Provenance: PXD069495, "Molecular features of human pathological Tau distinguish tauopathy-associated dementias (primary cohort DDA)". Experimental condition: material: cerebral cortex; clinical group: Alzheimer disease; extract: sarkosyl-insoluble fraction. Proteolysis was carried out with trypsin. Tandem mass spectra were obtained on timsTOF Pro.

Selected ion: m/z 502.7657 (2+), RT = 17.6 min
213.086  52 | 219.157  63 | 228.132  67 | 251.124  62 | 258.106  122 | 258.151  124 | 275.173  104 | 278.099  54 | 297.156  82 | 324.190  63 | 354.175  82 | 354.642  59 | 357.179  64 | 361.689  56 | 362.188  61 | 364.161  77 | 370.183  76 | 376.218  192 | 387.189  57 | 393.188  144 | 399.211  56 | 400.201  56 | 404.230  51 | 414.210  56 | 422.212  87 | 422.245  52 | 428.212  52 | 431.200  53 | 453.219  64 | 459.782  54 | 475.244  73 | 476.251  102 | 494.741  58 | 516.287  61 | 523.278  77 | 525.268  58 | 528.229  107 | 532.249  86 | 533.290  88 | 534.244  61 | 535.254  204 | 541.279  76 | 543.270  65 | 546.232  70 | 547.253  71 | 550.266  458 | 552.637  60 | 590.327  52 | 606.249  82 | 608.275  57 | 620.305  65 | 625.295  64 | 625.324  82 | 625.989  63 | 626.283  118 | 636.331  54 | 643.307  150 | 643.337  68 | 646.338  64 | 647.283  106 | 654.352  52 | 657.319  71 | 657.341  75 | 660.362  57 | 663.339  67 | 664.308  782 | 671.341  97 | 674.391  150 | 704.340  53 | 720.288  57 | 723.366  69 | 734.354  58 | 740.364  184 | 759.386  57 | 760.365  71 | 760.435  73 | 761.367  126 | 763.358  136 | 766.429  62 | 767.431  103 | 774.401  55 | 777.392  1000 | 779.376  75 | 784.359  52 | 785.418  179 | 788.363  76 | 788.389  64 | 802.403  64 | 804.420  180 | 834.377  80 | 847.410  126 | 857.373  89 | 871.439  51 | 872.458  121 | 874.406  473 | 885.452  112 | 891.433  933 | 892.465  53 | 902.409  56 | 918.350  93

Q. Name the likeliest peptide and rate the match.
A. INLNC[Propionamide]TQK
Confidence: secure, 99%
Close rivals: none

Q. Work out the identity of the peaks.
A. {"777.392": "y6", "891.433": "y7", "664.308": "y5", "874.406": "y7-NH3", "550.266": "y4", "376.218": "y3", "647.283": "y5-NH3", "275.173": "y2", "532.249": "y4-H2O", "760.365": "y6-NH3", "228.132": "b2", "324.190": "b3-NH3", "759.386": "y6-H2O"}

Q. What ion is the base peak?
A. m/z 777.392 is identified as y6, representing the last 6 residues (LNCTQK), charge 1+.

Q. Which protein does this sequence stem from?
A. NIF3-like protein 1 (NIF3L1, Q9GZT8), residues 209 to 216.

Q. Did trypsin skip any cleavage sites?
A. None were missed.

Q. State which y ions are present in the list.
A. y2, y3, y4, y5, y6 and y7.